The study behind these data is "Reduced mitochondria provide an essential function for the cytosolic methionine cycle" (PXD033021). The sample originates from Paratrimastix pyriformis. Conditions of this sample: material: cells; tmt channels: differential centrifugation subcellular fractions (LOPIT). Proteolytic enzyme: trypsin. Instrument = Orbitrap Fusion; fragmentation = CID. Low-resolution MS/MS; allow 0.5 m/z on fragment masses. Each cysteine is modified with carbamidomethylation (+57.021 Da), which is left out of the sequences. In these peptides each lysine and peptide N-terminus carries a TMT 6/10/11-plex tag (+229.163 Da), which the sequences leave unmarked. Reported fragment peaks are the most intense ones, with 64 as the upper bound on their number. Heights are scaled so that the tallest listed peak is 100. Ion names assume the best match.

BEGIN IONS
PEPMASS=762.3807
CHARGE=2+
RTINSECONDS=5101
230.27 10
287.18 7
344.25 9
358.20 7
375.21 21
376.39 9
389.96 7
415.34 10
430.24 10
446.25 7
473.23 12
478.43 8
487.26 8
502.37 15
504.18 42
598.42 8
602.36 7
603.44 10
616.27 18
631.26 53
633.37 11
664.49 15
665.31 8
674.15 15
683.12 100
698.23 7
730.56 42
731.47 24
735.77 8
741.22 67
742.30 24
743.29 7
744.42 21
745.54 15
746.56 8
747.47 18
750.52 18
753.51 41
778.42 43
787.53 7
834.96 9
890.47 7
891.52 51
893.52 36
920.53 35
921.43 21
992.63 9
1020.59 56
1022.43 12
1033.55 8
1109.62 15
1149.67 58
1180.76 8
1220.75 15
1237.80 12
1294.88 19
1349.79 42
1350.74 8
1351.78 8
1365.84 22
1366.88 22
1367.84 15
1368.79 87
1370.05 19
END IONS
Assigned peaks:
344.25	b2
358.20	y3-NH3
375.21	y3
415.34	b3
487.26	y4-NH3
502.37	b4
504.18	y4
603.44	a5
616.27	y5-NH3
631.26	b5
633.37	y5
753.51	precursor-H2O++
778.42	b6
891.52	b7
893.52	y7
1020.59	b8
1022.43	y8
1109.62	y9
1149.67	b9
1180.76	y10
1220.75	b10
1349.79	b11
1350.74	b11 M+1
Best candidate: GGASQ[Deamidated]FIEEAER
Reliability: confident, 99%
Competing matches: none
Precursor mass error: +0.1 ppm
Intensity explained: 43%
From protein: T-complex protein 1 subunit eta (PAPYR_10108, A0ABQ8U6R9)
Position in protein: 354-365
Protein's organism: Paratrimastix pyriformis
Observed mass: 1522.747 Da
Order not fixed by the main ion series: G1-G2